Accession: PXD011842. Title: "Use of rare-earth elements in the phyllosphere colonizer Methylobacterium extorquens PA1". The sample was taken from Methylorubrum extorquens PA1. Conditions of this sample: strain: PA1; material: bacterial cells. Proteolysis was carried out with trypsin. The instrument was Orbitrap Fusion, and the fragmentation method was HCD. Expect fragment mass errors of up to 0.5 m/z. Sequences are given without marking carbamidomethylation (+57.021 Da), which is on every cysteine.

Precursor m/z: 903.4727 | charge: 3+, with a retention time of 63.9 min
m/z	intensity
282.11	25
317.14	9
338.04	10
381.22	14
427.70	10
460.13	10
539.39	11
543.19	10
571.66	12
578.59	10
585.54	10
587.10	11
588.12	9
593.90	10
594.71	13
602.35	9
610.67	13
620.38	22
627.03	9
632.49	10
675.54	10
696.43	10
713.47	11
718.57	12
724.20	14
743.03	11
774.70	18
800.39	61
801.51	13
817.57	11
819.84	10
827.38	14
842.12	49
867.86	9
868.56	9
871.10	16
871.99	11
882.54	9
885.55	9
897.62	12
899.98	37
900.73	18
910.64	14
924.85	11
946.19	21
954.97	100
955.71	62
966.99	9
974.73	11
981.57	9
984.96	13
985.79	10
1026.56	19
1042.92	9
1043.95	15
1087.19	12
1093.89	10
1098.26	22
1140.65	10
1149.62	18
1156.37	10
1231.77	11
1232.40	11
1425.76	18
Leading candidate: GVVTTARDPEGRPTVFDGLPEELPR, probability 90%
Chemical formula: C118H190N34O39
Precursor error: +1.2 ppm
Cleavages seen: 8 of 24
From protein: Pseudouridine synthase (KEC54_21785, A0AAX3WC06)
Location: 91-115
Organism: Methylorubrum extorquens
Observed mass: 2707.396 Da
Ions assigned:
282.11	25	none
317.14	9	none
338.04	10	none
381.22	14	none
427.70	10	none
460.13	10	none
539.39	11	none
543.19	10	none
571.66	12	none
578.59	10	none
585.54	10	none
587.10	11	y10 2+
588.12	9	none
593.90	10	none
594.71	13	none
602.35	9	none
610.67	13	none
620.38	22	b12 2+
627.03	9	none
632.49	10	none
675.54	10	y18 3+
696.43	10	none
713.47	11	none
718.57	12	none
724.20	14	none
743.03	11	none
774.70	18	none
800.39	61	b8
801.51	13	b8 13C
817.57	11	none
819.84	10	none
827.38	14	none
842.12	49	y15 2+
867.86	9	none
868.56	9	none
871.10	16	none
871.99	11	none
882.54	9	none
885.55	9	none
897.62	12	none
899.98	37	b17 2+
900.73	18	none
910.64	14	y8
924.85	11	none
946.19	21	none
954.97	100	y17 2+
955.71	62	none
966.99	9	none
974.73	11	none
981.57	9	none
984.96	13	b19 2+
985.79	10	none
1026.56	19	b10
1042.92	9	none
1043.95	15	none
1087.19	12	none
1093.89	10	none
1098.26	22	b21 2+
1140.65	10	none
1149.62	18	none
1156.37	10	none
1231.77	11	none
1232.40	11	none
1425.76	18	none